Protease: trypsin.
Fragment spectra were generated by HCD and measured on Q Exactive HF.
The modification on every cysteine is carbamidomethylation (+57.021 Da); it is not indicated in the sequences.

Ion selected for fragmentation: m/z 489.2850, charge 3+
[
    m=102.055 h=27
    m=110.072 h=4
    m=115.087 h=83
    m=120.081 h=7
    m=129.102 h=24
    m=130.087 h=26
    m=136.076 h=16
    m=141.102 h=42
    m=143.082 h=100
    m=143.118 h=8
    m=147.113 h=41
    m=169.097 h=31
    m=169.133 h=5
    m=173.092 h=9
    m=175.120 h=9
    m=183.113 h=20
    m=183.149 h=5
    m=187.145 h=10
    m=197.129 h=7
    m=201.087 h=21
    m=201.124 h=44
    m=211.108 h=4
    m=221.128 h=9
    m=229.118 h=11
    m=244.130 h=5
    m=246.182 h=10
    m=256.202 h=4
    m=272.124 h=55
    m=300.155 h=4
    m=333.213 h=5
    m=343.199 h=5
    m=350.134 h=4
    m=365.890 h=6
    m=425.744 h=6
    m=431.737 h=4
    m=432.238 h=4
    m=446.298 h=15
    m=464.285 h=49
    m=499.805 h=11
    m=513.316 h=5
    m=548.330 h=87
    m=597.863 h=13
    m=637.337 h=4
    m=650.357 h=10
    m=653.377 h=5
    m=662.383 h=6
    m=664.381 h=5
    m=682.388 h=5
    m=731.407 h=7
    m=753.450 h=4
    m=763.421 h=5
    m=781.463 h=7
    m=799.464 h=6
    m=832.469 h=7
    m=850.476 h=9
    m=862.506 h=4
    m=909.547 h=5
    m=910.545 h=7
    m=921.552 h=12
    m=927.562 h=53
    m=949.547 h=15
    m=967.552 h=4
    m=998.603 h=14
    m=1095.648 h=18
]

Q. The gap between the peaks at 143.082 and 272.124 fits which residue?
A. gap=129.042; residue=glutamate (E); residue mass=129.043

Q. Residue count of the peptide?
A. Number of residues: 14.

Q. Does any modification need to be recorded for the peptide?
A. No modifications to list.

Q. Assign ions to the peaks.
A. 147.11 is y1 +K; 246.18 is y2 +V; 333.21 is y3 +S; 446.30 is y4 +L; 927.56 is y8; 464.29 is y8²⁺; 998.60 is y9 +A; 499.81 is y9²⁺; 1095.65 is y10 +P; 548.33 is y10²⁺; 597.86 is y11²⁺ +V; 662.38 is y12²⁺ +E; 143.08 is b2 +AA; 272.12 is b3 +E; 129.10 is y1-H2O; 130.09 is y1-NH3; 909.55 is y8-H2O; 910.55 is y8-NH3; 653.38 is y12-H2O²⁺; 731.41 is b8-H2O; 115.09 is a2; 244.13 is a3; 141.10 is int. PA-CO; 169.10 is int. PA; 169.13 is int. VP-CO; 173.09 is int. AE-CO; 183.11 is int. LS-H2O; 197.13 is int. VP; 201.09 is int. AE; 201.12 is int. LS; 211.11 is int. EV-H2O; 229.12 is int. EV; 300.16 is int. AEV; 682.39 is int. PIRDLS; 102.06 is immonium E

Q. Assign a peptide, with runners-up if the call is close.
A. AAEVPAPIRDLSVK - near certain

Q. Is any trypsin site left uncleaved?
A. 1 in total, after R9.

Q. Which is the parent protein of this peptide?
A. Titin (A0A480SN35), residues 22234 to 22247 (other genes whose proteins hold it: 18).

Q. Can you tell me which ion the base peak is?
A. The peak at m/z 143.082 comes from b2, that is, the first 2 residues (AA), charge 1+.

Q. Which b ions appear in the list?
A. b2 and b3.